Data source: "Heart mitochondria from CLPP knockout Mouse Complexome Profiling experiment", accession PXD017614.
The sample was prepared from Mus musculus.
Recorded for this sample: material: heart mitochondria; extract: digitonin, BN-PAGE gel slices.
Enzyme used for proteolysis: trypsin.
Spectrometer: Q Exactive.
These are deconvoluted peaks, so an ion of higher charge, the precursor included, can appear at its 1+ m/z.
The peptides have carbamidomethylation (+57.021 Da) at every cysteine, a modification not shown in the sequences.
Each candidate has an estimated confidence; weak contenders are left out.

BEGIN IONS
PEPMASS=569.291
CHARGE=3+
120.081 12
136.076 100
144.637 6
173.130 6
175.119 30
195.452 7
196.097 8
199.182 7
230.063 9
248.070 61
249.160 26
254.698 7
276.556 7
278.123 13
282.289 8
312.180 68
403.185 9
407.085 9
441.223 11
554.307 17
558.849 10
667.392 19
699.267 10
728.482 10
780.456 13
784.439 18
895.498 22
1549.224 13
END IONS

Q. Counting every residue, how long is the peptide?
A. The peptide is 14 residues long.

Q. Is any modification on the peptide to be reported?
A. Nope.

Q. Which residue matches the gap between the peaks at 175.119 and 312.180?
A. The observed gap, 137.061, agrees with the residue mass of histidine (H), 137.059.

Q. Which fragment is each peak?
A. 175.12 is y1; 312.18 is y2; 441.22 is y3; 554.31 is y4; 667.39 is y5; 895.50 is y7; 248.07 is b2; 230.06 is b2-H2O; 403.19 is int. SSLD; 136.08 is imm(Y)

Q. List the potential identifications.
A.
1. SCYLSSLDLLLEHR	confident